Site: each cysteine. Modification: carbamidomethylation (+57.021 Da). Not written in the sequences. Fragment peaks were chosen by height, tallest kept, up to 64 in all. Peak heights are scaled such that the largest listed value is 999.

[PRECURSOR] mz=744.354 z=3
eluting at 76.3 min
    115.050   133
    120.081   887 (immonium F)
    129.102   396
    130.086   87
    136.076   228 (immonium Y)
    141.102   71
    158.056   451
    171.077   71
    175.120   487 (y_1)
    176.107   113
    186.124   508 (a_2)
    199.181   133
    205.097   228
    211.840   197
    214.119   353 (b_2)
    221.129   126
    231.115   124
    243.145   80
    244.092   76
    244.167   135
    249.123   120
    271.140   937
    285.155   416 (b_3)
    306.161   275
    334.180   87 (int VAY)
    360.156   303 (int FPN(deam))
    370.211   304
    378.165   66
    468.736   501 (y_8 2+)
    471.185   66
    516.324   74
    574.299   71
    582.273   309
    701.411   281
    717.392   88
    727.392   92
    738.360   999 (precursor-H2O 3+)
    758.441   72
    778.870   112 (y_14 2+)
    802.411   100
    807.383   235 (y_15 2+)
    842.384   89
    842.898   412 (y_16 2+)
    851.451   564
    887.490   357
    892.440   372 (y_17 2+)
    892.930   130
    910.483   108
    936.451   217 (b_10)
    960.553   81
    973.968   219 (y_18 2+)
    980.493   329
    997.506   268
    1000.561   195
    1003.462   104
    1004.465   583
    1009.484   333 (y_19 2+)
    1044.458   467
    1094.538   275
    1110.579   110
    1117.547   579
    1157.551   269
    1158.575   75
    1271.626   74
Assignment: NVAYVAGGGFFPN(deam)GGRENTFR, probability 0.85
Modifications: deamidation on N13 | Calculated monoisotopic mass: 2230.0556 Da | Explained intensity: 40% | Cleavages seen: 9 of 20 | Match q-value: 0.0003 | From protein: Aminotransferase (CD630_36640, Q181R8) | Location: 348-368 | Residues whose order the peaks leave open: N1-V2, G8-F10, F11-N13, G14-F20

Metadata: The specimen is from Clostridioides difficile 630. Sample conditions: strain: 630; material: spores; extract: total spore proteins, urea 8 M. Digested with trypsin. MS instrument: Q Exactive HF | fragmentation: HCD.